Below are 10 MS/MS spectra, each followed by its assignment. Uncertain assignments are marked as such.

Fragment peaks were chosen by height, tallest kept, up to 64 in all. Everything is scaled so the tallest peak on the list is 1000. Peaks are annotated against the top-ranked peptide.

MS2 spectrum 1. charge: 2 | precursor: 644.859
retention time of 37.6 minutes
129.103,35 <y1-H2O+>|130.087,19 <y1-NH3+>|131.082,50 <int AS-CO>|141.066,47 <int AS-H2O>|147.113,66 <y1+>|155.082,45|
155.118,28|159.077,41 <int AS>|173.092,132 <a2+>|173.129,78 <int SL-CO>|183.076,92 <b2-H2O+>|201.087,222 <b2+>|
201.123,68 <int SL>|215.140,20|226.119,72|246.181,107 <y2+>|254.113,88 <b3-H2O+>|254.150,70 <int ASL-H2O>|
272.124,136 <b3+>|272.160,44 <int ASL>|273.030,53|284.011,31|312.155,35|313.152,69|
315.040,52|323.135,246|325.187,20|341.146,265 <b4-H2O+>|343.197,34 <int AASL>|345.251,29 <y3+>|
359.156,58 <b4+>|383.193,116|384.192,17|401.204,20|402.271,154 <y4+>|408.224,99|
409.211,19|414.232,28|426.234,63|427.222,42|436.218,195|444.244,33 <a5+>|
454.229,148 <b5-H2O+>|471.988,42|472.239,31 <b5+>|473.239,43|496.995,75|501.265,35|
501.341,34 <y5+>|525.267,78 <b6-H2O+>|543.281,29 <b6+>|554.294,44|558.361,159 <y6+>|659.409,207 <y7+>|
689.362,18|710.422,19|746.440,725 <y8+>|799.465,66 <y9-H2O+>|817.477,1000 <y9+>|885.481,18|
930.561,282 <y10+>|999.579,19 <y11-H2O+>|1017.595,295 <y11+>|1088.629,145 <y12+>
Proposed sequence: EAASLASTGVGVVK
Match confidence: almost certain, 99%

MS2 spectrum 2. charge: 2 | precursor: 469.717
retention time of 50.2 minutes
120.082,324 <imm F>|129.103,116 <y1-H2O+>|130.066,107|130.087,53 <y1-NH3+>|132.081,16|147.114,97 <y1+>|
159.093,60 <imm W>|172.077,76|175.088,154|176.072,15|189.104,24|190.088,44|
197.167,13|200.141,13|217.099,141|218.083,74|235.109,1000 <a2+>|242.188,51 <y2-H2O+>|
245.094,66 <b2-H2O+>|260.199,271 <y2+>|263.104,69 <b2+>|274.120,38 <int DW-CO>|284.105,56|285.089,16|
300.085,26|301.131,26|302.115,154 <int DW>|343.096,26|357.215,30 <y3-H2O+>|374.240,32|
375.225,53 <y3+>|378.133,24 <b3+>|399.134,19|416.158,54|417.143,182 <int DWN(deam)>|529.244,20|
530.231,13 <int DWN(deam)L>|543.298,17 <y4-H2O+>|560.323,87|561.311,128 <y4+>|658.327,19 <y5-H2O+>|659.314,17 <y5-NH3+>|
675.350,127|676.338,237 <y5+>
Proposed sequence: DFDWN(deam)LK
Match confidence: almost certain, 98%

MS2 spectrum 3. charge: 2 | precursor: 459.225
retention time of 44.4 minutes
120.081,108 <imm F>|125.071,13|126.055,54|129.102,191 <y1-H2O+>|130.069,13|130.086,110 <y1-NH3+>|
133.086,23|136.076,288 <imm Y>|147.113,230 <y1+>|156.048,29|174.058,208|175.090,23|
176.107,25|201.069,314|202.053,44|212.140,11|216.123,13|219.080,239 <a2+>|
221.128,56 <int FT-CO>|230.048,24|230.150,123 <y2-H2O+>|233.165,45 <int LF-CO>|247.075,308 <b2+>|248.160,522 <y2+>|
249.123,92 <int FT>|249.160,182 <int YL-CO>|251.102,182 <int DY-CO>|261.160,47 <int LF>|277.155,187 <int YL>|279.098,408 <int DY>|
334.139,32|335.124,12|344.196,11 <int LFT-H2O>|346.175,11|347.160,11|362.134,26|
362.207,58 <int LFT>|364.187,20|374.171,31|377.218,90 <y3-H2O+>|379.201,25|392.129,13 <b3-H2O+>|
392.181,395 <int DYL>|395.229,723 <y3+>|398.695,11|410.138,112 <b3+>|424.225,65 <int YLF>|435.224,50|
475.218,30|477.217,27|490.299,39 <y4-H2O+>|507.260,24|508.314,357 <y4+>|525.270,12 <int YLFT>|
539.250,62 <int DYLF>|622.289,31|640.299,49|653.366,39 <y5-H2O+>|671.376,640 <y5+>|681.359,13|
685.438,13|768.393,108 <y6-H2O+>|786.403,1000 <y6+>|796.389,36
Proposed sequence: MDYLFTK
Match confidence: almost certain, 99%

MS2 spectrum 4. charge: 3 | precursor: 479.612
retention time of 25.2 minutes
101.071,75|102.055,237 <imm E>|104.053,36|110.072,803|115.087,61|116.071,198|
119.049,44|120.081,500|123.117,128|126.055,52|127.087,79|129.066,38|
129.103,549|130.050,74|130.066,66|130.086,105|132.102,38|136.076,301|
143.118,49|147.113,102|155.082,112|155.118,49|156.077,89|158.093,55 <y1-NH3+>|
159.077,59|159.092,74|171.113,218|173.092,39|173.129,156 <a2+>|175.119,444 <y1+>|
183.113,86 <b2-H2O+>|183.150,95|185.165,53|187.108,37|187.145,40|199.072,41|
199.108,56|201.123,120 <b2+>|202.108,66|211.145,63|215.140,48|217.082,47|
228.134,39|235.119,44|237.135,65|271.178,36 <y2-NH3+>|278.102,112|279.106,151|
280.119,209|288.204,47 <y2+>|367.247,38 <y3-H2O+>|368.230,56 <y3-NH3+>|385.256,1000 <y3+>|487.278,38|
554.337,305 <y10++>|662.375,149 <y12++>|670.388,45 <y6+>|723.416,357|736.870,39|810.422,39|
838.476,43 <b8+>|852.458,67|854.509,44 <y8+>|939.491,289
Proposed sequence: LSEPRAIAVDPLR
Match confidence: almost certain, 99%

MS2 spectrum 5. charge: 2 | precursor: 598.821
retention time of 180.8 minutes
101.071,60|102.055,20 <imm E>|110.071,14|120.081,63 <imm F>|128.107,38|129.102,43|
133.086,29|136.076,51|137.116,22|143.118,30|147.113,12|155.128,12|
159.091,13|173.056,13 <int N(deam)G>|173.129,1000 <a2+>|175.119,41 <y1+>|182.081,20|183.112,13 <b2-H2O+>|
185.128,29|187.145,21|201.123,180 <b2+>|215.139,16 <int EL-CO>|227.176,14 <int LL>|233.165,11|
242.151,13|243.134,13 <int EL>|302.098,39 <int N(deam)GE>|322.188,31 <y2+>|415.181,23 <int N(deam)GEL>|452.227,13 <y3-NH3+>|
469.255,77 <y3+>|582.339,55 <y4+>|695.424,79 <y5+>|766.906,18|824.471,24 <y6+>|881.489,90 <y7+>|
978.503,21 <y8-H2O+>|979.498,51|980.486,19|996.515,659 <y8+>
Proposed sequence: TVN(deam)GELLFFR
Match confidence: almost certain, 99%

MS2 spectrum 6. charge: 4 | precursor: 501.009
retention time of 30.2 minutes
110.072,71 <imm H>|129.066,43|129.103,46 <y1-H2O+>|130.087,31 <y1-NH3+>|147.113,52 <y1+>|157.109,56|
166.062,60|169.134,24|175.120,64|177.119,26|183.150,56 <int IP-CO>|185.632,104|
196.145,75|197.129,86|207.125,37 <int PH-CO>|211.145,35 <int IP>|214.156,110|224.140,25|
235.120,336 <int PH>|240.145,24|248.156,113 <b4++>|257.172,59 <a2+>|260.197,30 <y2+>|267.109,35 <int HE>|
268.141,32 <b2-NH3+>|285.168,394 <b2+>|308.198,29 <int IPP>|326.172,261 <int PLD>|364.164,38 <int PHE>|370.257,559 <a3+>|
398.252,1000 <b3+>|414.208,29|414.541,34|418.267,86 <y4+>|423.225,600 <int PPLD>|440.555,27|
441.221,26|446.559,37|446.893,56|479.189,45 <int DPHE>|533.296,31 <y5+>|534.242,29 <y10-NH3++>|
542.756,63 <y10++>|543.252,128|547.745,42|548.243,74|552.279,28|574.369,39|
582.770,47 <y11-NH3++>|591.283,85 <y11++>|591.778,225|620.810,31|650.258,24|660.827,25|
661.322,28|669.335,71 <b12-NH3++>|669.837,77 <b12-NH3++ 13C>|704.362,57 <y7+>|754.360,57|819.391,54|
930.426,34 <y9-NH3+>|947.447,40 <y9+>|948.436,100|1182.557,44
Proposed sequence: RQIPPLDPHENGNN(deam)GTIK
Match confidence: almost certain, 98%

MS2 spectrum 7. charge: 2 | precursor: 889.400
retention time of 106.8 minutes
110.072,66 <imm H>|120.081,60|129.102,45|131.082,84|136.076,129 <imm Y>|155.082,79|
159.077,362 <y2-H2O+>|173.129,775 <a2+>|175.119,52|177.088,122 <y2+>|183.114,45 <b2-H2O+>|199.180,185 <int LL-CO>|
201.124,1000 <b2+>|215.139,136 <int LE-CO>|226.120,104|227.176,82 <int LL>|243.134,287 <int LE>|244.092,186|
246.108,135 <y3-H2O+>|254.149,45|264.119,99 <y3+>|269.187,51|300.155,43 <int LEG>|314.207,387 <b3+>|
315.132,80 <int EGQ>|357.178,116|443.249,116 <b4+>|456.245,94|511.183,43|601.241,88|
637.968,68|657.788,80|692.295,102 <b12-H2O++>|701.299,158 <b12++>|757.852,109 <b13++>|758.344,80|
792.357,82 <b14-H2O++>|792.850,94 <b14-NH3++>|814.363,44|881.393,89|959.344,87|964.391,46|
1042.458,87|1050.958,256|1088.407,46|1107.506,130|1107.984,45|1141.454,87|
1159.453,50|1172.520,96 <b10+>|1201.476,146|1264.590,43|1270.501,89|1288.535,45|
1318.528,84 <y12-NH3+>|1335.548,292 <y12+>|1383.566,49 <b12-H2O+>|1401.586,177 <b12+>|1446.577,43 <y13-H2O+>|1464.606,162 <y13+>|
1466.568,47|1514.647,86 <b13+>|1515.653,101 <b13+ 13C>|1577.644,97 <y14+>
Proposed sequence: SLLEGQEDHYNN(deam)LSAS
Match confidence: about even, 50%
Next best: SLLEGQEDHYN(deam)NLSAS, less likely, 35%
Same sequence; the site is what is uncertain.

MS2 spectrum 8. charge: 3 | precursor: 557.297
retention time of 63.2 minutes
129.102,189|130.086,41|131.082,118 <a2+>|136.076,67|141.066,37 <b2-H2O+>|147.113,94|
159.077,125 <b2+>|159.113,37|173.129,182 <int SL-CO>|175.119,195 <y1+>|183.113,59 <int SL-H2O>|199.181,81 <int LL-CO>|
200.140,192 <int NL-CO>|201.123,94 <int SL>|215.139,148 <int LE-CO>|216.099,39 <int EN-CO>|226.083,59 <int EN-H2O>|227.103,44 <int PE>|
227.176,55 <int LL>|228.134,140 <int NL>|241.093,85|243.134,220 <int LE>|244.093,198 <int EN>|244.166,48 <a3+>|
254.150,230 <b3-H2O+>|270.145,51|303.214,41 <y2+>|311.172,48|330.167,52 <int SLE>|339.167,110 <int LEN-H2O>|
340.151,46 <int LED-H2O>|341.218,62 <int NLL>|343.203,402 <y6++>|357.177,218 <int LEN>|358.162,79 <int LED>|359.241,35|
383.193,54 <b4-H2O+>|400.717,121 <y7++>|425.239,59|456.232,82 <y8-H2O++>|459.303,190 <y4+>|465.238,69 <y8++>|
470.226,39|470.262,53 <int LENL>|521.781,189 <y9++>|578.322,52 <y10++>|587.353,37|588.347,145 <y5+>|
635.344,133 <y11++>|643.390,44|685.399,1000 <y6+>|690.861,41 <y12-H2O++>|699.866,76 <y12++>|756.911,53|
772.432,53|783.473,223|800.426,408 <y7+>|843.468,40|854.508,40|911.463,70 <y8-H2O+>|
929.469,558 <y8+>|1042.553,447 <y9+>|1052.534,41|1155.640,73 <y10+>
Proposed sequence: ASLENLLEDPEGVKR
Match confidence: almost certain, 99%

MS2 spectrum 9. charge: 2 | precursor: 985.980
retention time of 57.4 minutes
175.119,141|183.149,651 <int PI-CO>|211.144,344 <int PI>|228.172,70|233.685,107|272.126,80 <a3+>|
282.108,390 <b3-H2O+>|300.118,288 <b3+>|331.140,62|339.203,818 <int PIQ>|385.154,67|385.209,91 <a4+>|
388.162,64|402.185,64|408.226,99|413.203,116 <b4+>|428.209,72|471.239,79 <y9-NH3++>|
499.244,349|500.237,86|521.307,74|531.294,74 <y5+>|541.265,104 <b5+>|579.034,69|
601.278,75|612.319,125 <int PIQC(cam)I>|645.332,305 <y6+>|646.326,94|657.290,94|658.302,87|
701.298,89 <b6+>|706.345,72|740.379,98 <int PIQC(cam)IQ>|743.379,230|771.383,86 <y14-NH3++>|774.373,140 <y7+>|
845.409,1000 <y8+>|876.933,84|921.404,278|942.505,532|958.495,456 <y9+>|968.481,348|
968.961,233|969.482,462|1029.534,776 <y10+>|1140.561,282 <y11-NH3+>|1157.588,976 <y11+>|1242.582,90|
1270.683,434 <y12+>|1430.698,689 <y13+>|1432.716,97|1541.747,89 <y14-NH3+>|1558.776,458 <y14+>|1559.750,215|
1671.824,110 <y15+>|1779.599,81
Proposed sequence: DSPIQC(cam)IQAIAENRADAV
Match confidence: almost certain, 99%

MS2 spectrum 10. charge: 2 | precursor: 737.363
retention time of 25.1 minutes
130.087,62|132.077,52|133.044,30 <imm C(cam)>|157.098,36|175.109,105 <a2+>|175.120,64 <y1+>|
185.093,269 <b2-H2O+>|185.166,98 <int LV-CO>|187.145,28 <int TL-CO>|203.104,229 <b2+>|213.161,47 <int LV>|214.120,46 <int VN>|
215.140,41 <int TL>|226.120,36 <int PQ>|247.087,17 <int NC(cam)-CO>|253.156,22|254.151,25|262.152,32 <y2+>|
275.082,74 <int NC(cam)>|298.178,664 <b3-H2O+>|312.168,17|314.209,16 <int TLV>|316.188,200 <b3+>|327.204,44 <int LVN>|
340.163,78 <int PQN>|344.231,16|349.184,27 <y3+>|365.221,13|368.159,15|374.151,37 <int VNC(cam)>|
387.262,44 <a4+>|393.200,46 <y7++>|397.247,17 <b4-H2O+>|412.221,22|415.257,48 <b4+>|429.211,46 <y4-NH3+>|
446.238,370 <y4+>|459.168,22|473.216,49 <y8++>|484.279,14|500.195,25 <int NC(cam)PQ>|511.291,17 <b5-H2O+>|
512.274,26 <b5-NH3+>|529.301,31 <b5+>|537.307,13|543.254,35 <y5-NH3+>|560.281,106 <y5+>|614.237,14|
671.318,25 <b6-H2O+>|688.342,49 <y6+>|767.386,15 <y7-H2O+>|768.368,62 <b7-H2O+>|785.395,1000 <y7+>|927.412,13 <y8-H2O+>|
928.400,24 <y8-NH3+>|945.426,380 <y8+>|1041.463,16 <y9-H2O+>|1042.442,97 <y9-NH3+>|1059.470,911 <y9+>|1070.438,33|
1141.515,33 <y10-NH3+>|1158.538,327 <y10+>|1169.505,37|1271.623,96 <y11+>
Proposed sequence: TTLVNC(cam)PQNPSSR
Match confidence: almost certain, 99%

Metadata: The sample under study is from Homo sapiens. Note that fragmentation was by HCD.